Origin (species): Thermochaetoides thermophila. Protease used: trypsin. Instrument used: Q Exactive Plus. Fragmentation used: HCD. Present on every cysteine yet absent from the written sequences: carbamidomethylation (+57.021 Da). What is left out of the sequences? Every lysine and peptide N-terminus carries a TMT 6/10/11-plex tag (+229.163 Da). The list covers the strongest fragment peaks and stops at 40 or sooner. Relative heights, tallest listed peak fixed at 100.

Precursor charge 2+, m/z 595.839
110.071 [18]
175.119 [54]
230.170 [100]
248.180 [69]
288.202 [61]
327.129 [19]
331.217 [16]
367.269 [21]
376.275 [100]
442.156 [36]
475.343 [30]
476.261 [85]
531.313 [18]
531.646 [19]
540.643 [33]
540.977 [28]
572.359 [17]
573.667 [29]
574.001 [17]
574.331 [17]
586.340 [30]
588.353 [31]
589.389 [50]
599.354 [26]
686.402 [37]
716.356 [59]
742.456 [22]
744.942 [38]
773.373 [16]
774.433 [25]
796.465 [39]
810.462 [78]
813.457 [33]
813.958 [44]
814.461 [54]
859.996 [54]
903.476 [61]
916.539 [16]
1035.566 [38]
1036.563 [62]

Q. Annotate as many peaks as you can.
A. 175.119 -> y1 +R | 288.202 -> y2 +L | 331.217 -> b1 +T | 588.353 -> b4 +VTG | 774.433 -> b5 +W | 903.476 -> b6 +E | 230.170 -> cleaved tag

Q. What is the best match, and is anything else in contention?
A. TVTGWELR
Posterior probability: 99%

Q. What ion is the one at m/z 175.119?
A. m/z 175.119: y1, the last residue (R), charge 1+.

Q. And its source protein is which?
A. Protein N-terminal and lysine N-methyltransferase EFM7 (EFM7, G0SAL1, Chaetomium thermophilum), residues 262 to 269.